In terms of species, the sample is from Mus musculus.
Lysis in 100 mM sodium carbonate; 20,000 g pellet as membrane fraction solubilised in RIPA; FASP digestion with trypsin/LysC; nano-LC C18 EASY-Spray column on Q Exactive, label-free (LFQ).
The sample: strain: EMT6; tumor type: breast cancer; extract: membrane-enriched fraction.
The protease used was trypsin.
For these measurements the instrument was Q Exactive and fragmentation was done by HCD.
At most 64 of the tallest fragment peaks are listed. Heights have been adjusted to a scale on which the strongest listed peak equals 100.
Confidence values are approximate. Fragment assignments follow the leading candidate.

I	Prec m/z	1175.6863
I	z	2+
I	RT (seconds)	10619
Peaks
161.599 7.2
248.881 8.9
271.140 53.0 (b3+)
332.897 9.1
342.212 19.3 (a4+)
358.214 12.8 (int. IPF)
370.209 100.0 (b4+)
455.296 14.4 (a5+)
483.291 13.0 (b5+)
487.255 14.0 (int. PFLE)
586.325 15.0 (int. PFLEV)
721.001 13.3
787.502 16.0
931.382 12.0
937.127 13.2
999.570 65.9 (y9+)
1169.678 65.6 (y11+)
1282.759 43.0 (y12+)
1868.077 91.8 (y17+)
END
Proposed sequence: GVNVIPFLEVIGLPDSIVDILK
How sure: 0.90
Next best: none in contention
Calculated mass: 2349.3559 Da
Intensity explained: 86%
Bond coverage: 6 of 21
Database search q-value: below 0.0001
Organism: Mus musculus
Precursor neutral mass: 2349.358 Da
Stretches of unproven order: G1-N3, P6-V10, G12-L13, P14-K22